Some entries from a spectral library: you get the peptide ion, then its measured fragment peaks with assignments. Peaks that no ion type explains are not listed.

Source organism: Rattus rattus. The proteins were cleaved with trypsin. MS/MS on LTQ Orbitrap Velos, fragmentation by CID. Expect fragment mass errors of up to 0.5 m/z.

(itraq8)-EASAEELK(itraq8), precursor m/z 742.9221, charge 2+
<434.3, 91> <b1>
<451.4, 74> <y1>
<452.4, 12> <y1 isotope>
<505.3, 41> <b2>
<564.4, 59> <y2 or a3>
<592.4, 34> <b3>
<645.4, 24> <b4-H2O>
<663.5, 37> <b4>
<675.5, 18> <y3-H2O>
<693.5, 36> <y3>
<792.5, 56> <b5>
<793.5, 15> <b5 isotope>
<822.6, 24> <y4>
<893.6, 37> <y5>
<894.6, 12> <y5 isotope>
<903.4, 13> <b6-H2O>
<921.5, 78> <b6>
<922.5, 27> <b6 isotope>
<962.6, 12> <y6-H2O>
<980.7, 48> <y6>
<981.6, 15> <y6 isotope>
<1016.6, 13> <b7-H2O>
<1033.7, 13> <y7-H2O>
<1034.6, 63> <b7>
<1035.6, 26> <b7 isotope>
<1051.7, 100> <y7>
<1052.7, 60> <y7 isotope>
Estimated confidence: 0.99

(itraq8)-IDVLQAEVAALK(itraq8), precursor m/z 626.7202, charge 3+
<418.3, 8> <b1>
<451.4, 94> <y1>
<452.4, 13> <y1 isotope>
<473.0, 16> <b6(2+)>
<537.5, 55> <b7(2+)>
<564.4, 49> <y2>
<565.4, 9> <y2 isotope>
<578.0, 11> <b8-H2O(2+)>
<587.0, 72> <b8(2+)>
<632.5, 7> <b3>
<635.5, 29> <y3>
<636.5, 6> <y3 isotope>
<658.1, 100> <b10(2+)>
<706.6, 25> <y4>
<707.5, 6> <y4 isotope>
<714.8, 26> <b11(2+)>
<745.5, 7> <b4>
<805.6, 4> <y5>
<806.7, 2> <y5 isotope>
<873.6, 14> <b5>
<874.6, 4> <b5 isotope>
<944.7, 5> <b6>
<1073.7, 21> <b7>
<1074.7, 9> <b7 isotope>
Estimated confidence: 0.99

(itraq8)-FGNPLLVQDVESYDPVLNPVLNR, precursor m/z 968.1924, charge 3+
<402.3, 8> <y3>
<424.4, 6> <a1>
<452.4, 10> <b1>
<511.5, 13> <y9(2+)>
<523.6, 6> <b7(2+)>
<598.5, 68> <y5>
<599.4, 20> <y5 isotope>
<623.4, 28> <b3>
<624.4, 8> <b3 isotope>
<645.1, 13> <b9(2+)>
<712.5, 100> <y6>
<713.5, 35> <y6 isotope>
<793.7, 15> <b12-H2O(2+)>
<802.8, 7> <b12(2+)>
<825.6, 25> <y7>
<826.6, 13> <y7 isotope>
<833.6, 31> <b5>
<834.7, 11> <b5 isotope>
<918.6, 11> <a6>
<1021.7, 72> <y9>
<1022.7, 43> <y9 isotope>
<1039.9, 19> <b16(2+)>
<1045.7, 61> <b7>
<1046.7, 33> <b7 isotope>
<1096.4, 31> <b17(2+)>
<1136.7, 57> <y10>
<1137.7, 37> <y10 isotope>
<1153.4, 18> <b18(2+)>
<1173.7, 17> <b8>
<1174.8, 10> <b8 isotope>
<1251.4, 9> <b20(2+)>
<1288.7, 7> <b9>
<1299.7, 12> <y11>
<1300.7, 8> <y11 isotope>
<1308.0, 7> <b21(2+)>
<1386.7, 8> <y12>
<1387.7, 21> <b10>
<1388.8, 11> <b10 isotope>
<1516.8, 13> <b11>
<1517.8, 10> <b11 isotope>
<1767.0, 14> <b13>
<1767.9, 15> <b13 isotope>
Estimated confidence: 0.99

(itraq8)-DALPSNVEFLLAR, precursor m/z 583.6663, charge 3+
<246.2, 14> <y2>
<359.4, 23> <y3>
<420.3, 5> <b1>
<443.0, 5> <b6-H2O(2+)>
<472.4, 16> <y4>
<491.3, 19> <b2>
<501.5, 63> <b7(2+)>
<604.4, 100> <b3>
<605.4, 19> <b3 isotope>
<619.4, 35> <y5>
<620.5, 11> <y5 isotope>
<639.5, 22> <b9(2+)>
<696.1, 37> <b10(2+)>
<748.5, 57> <y6>
<749.5, 19> <y6 isotope>
<752.3, 29> <b11(2+)>
<788.4, 16> <b5>
<789.4, 9> <b5 isotope>
<847.6, 7> <y7>
<902.5, 12> <b6>
Estimated confidence: 0.99

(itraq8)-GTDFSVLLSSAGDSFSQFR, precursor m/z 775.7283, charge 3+
<322.4, 26> <y2>
<450.4, 13> <y3>
<537.3, 39> <y4>
<612.8, 14> <b9(2+)>
<682.9, 46> <b11-H2O(2+)>
<684.4, 19> <y5>
<720.4, 12> <b12(2+)>
<812.6, 16> <b14-H2O(2+) or b5>
<821.5, 26> <b14(2+)>
<886.2, 52> <b15-H2O(2+)>
<894.9, 10> <b15(2+)>
<911.5, 51> <b6>
<925.4, 31> <y8-H2O>
<943.5, 100> <y8>
<944.5, 16> <y8 isotope>
<1002.6, 38> <b17(2+)>
<1014.5, 22> <y9>
<1024.7, 38> <b7>
<1076.3, 44> <b18(2+)>
<1137.7, 28> <b8>
<1224.7, 10> <b9>
Estimated confidence: 0.99